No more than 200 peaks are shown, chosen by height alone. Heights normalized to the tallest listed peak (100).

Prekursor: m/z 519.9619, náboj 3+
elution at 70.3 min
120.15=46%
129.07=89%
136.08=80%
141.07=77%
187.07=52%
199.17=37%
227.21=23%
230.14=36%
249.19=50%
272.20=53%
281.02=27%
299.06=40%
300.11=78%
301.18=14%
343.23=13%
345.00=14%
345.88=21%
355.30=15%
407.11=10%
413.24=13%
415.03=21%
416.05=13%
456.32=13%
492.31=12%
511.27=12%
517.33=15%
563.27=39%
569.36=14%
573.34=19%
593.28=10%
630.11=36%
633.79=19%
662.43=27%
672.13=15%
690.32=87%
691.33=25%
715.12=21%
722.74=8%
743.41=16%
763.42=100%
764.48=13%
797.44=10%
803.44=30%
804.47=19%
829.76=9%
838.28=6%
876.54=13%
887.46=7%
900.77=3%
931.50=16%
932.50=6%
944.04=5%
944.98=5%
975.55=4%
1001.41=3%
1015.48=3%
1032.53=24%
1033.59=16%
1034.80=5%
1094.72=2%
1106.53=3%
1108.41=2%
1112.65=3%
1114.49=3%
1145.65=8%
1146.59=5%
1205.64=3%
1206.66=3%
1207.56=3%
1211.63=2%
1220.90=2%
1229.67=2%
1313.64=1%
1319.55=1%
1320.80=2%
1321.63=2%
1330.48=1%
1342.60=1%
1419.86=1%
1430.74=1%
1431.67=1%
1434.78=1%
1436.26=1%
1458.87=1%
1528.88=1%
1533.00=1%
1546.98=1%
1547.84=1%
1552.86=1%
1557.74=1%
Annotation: 407.11 = y3, 593.28 = y5, 690.32 = y6, 345.88 = y6++, 803.44 = y7, 931.50 = y8, 1032.53 = y9, 345.00 = y9+++, 1145.65 = y10, 573.34 = y10++, 630.11 = y11++, 722.74 = y12++, 300.11 = b2, 413.24 = b3, 129.07 = y1-H2O, 1015.48 = y9-NH3, 272.20 = a2, 691.33 = y6 isotope, 804.47 = y7 isotope, 932.50 = y8 isotope, 1033.59 = y9 isotope, 1146.59 = y10 isotope
Candidate peptides:
* LWILTKLPGEMEK | 99%
Precursor error: +0.1 ppm
Intensity explained: 38%
Bond coverage: 9 of 12
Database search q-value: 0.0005
Protein: Lysophospholipase-like protein 1 (LYPLAL1, Q5VWZ2)
Location: 223-235
Protein's organism: Homo sapiens
Measured neutral mass: 1556.864 Da
Residues the ladder does not order: G9-E10, M11-K13

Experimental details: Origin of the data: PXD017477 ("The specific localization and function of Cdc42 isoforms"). Organism of origin: Homo sapiens. Sample details: strain: HEK; material: cell lysate; extract: GFP-Trap immunoprecipitation, on-bead trypsin/LysC digest; time: 2 days after transfection. Protease: trypsin. Acquired on Orbitrap Fusion with HCD. Low-resolution MS/MS; allow 0.5 m/z on fragment masses.